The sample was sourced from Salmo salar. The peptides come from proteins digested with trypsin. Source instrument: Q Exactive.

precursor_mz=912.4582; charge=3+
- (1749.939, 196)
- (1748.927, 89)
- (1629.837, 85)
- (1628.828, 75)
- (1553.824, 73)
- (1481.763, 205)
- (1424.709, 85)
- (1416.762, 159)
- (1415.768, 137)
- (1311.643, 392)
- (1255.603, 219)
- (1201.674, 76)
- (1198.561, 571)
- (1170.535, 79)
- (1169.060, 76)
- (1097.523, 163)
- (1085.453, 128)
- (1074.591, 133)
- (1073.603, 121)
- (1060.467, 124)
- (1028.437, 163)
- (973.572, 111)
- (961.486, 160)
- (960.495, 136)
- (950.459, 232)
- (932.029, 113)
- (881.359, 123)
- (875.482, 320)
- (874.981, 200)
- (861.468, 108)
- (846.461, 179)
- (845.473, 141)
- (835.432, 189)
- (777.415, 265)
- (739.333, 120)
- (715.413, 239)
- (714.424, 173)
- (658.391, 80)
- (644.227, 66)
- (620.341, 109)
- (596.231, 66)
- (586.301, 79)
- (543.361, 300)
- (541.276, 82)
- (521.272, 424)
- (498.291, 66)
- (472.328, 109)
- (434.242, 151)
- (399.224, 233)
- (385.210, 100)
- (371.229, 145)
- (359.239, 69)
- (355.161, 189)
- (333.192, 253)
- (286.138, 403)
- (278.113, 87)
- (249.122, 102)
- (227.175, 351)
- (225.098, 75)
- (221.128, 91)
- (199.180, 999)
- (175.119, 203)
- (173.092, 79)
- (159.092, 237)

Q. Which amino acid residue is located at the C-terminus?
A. Lysine, written K.

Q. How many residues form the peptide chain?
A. 24 amino acid residues.

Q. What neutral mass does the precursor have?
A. Multiplying (m/z − 1.00728) by 3 gives a neutral mass of 2734.353 Da.

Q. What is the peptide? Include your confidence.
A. ILGDLVEDDHFGLITFDNTVSTWK
Match probability: 0.98

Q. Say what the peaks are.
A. y2+ = 333.19 | y3+ = 434.24 | y4+ = 521.27 | y5+ = 620.34 | y7+ = 835.43 | y8+ = 950.46 | y9+ = 1097.52 | y10+ = 1198.56 | y13+ = 1481.76 | y14+ = 1628.83 | b2+ = 227.18 | b4+ = 399.22 | b13+ = 1424.71 | a2+ = 199.18 | a4+ = 371.23 | internal TF-CO = 221.13 | internal TF = 249.12 | internal LGD = 286.14 | internal GDLV = 385.21 | imm W = 159.09 | y14+ iso1 = 1629.84

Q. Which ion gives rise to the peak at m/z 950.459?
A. m/z 950.459, ion y8+, the last 8 residues (DNTVSTWK), charge 1+.

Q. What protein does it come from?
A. Inter-alpha-trypsin inhibitor heavy chain H3 isoform X1 (LOC106583443, A0A1S3P657), residues 297 to 320.